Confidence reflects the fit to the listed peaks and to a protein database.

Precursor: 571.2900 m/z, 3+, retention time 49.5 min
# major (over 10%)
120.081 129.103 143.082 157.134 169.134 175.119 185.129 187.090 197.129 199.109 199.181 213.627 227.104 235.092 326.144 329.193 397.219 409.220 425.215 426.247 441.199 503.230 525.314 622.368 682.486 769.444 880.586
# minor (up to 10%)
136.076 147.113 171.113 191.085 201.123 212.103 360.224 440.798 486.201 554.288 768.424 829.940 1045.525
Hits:
- SMGNLPEVDFPVPPGR [fairly confident]
Modifications: none | Chemical formula: C76H118N20O23S | Error: +4.8 ppm | Intensity explained: 60% | Precursor neutral mass: 1710.848 Da
Labelled peaks:
| m/z | ion |
|---|---|
| 120.081 | immonium F |
| 169.134 | int PV-CO |
| 175.119 | y1 |
| 191.085 | a2 |
| 197.129 | int PV |
| 199.109 | int PE-CO |
| 213.627 | y4²⁺ |
| 227.104 | int PE |
| 329.193 | y3 |
| 409.220 | y4-NH3 |
| 426.247 | y4 |
| 441.199 | int PEVD |
| 486.201 | b5-NH3 |
| 503.230 | b5 |
| 525.314 | y5 |
| 622.368 | y6 |
| 769.444 | y7 |

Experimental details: This one is from Homo sapiens. Fragmentation technique: HCD.